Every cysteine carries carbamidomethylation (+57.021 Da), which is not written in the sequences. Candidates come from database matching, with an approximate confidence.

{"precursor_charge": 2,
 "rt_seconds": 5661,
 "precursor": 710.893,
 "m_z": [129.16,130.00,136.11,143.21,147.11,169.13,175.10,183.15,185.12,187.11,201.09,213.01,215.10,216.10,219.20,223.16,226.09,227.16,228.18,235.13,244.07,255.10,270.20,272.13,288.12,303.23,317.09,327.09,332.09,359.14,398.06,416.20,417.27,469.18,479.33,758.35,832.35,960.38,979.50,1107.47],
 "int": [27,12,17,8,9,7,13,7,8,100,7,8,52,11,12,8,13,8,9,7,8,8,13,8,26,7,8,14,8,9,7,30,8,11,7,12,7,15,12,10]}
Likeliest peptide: TLVFSDNLDLRK 0.99
Formula: C63H105N17O20 | Protein: Nicotinate phosphoribosyltransferase (pncB, Q8XDE8) | Order not shown by the fragments: T1-L2, S5-D6, N7-D9
Matched peaks: 147.11 [y1+]; 303.23 [y2+]; 416.20 [y3+]; 758.35 [y6+]; 960.38 [y8+]; 1107.47 [y9+]; 215.10 [b2+]; 398.06 [y3-H2O+]; 187.11 [a2+]; 417.27 [y3+ isotope]

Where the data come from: This sample is of Escherichia coli origin. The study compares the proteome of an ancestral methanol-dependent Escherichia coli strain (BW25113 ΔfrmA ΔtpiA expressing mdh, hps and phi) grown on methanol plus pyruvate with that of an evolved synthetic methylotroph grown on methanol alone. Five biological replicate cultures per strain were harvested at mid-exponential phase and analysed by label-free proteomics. Conditions of this sample: material: cells. Enzyme: trypsin. For these measurements the instrument was Orbitrap Fusion Lumos. Low-resolution MS/MS; allow 0.5 m/z on fragment masses.